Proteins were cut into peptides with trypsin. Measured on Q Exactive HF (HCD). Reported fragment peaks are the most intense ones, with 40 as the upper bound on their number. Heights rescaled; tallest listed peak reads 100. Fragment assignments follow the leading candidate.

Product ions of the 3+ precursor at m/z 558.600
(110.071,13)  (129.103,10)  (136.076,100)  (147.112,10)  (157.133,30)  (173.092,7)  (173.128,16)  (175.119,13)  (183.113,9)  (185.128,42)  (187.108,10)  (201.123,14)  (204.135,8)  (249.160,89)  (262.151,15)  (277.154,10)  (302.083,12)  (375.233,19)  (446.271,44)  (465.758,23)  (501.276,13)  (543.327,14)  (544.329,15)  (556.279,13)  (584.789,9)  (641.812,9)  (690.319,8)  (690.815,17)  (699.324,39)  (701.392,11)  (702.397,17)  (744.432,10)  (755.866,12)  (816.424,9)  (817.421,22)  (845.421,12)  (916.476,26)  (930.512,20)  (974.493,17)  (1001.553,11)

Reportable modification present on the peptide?
The answer is no.

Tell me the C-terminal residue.
The residue is arginine (R).

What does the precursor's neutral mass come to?
M = (m/z − 1.00728) × 3 = 1672.778 Da.

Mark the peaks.
| m/z | ion |
|---|---|
| 110.07 | immonium H |
| 136.08 | immonium Y |
| 157.13 | internal LA-CO |
| 173.13 | internal IS-CO |
| 175.12 | y1 |
| 183.11 | internal IS-H2O |
| 185.13 | internal LA |
| 201.12 | internal IS |
| 249.16 | a2 |
| 262.15 | y2 |
| 277.15 | b2 |
| 375.23 | y3 |
| 446.27 | y4 |
| 556.28 | y10^2 |
| 584.79 | y11^2 |
| 641.81 | y12^2 |
| 690.32 | y13-H2O^2 |
| 690.82 | y13-NH3^2 |
| 699.32 | y13^2 |
| 744.43 | y7 |
| 755.87 | y14^2 |
| 974.49 | y9 |

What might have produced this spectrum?
YIDNGHDDGQLAISR - 99%